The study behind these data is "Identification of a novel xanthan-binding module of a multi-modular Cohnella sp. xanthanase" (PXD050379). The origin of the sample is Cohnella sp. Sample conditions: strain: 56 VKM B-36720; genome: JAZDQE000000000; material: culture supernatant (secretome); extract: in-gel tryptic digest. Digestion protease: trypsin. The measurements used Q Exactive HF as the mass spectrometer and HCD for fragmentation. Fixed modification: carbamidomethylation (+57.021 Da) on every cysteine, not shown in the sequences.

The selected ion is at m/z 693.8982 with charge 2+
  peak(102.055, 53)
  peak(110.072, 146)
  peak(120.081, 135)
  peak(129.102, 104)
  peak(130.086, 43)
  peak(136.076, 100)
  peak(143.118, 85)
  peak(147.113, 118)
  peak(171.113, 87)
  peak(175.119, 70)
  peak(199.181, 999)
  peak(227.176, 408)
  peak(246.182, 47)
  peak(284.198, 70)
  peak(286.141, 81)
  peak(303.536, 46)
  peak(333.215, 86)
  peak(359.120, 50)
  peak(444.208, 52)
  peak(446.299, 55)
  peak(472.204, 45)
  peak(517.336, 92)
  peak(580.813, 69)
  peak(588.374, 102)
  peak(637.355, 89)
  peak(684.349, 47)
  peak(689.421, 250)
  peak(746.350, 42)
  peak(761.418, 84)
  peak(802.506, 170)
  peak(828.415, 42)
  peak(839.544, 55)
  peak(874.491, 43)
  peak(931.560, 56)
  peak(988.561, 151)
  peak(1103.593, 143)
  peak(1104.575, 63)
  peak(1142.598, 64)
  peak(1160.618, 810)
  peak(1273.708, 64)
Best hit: ILGN[+0.9840]GELTAAISVK (prob. 99%)
Modified residues: deamidation on N4 | Elemental formula: C61H107N15O21 | Precursor mass error: +3.8 ppm | Intensity explained: 77% | Protein match: Large ribosomal subunit protein uL15 (rplO, A0ABT6T9G5) | Measured neutral mass: 1385.782 Da
Peaks accounted for:
ion	m/z
a2+	199.181
y12+	1160.618
b2+	227.176
y7+	689.421
y8+	802.506
y11+	1103.593
y1+	147.113
y1-H2O+	129.102
y6+	588.374
y5+	517.336
y13++	637.355
internal LG	171.113
y3+	333.215
internal LG-CO	143.118
internal LGN[+0.9840]	286.141
b3+	284.198
y12++	580.813
y13+	1273.708
y4+	446.299
E immonium	102.055
internal GN[+0.9840]GE	359.120
y2+	246.182
y1-NH3+	130.086